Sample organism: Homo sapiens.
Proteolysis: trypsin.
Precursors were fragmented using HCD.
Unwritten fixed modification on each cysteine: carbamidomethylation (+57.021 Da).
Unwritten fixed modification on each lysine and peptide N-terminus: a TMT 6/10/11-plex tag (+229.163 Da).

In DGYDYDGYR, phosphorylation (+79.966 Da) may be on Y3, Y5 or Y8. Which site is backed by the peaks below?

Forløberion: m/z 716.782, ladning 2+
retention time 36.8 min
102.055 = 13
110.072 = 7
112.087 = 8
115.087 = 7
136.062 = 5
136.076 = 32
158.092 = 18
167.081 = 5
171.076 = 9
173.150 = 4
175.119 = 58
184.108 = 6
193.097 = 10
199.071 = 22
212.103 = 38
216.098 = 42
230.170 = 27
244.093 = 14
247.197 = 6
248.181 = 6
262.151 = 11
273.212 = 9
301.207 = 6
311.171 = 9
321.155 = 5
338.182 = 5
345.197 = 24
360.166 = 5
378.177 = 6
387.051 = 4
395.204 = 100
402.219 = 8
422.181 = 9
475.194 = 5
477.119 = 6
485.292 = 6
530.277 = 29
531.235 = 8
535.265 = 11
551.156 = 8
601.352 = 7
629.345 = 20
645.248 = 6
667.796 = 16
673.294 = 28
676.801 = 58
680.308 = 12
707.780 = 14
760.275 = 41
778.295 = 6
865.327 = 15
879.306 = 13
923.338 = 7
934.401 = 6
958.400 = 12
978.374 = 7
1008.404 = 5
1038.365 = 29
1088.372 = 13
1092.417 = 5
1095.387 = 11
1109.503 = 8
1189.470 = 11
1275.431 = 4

It is Y3, and not Y5, that fits b3 at 645.248, y5 at 673.294 and b4 at 760.275. The assignment to Y3 agrees with y3 at 395.204, b4 at 760.275 and b6 at 1038.365, while the assignment to Y8 does not. The modification is assigned to Y3: DGY[+79.9663]DYDGYR.

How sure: firm, 99%
Peak labels: y1 = 175.119, y2 = 338.182, y3 = 395.204, y5 = 673.294, y8 = 1088.372, b1 = 345.197, b2 = 402.219, b3 = 645.248, b4 = 760.275, b5 = 923.338, b6 = 1038.365, b7 = 1095.387, y1-NH3 = 158.092, y2-NH3 = 321.155, y3-NH3 = 378.177, precursor-H3PO4 2+ = 667.796, precursor-H2O 2+ = 707.780, imm R-NH3 = 112.087, imm Y = 136.076, cleaved tag = 230.170